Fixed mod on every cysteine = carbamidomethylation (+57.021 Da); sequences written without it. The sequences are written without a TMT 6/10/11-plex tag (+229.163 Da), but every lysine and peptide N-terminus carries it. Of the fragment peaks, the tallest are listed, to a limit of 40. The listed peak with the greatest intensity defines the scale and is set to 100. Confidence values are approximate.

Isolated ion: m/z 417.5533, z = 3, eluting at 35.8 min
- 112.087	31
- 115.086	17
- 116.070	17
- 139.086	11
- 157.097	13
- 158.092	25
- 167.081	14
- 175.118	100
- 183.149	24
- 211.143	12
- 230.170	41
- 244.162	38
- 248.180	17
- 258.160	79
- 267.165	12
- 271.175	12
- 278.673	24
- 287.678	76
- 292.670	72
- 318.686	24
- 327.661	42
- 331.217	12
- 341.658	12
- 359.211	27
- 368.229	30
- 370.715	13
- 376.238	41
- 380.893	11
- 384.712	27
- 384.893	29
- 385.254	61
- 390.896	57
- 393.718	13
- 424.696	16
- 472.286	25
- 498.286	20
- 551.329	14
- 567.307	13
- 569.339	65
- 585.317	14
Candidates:
* ERS[Phospho]PSPLR, probability 99%
Mods: phosphorylation on S3; Formula: C47[13C]4H89N15[15N]O18P; Theoretical neutral mass: 1249.6383 Da; Precursor mass error: -0.2 ppm; Matched intensity: 61%; Bond coverage: 6 of 7; Protein match: Calcium-regulated heat-stable protein 1 (CARHSP1, Q9Y2V2); Protein's organism: Homo sapiens
Ion assignments:
| m/z | ion |
|---|---|
| 175.12 | y1+ |
| 385.25 | y3+ |
| 472.29 | y4+ |
| 569.34 | y5+ |
| 359.21 | b1+ |
| 258.16 | b2++ |
| 341.66 | b3++ |
| 158.09 | y1-NH3+ |
| 271.18 | y2-NH3+ |
| 368.23 | y3-NH3+ |
| 551.33 | y5-H2O+ |
| 498.29 | b2-NH3+ |
| 292.67 | b3-H3PO4++ |
| 384.71 | b5-H3PO4++ |
| 424.70 | b5-H2O++ |
| 331.22 | a1+ |
| 384.89 | precursor-H3PO4+++ |
| 183.15 | int PL-CO |
| 211.14 | int PL |
| 112.09 | immonium R-NH3 |
| 230.17 | intact tag |

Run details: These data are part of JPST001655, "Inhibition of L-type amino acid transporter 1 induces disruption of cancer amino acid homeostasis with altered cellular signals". Organism(s): Homo sapiens. enzyme=trypsin. The instrument was Q Exactive.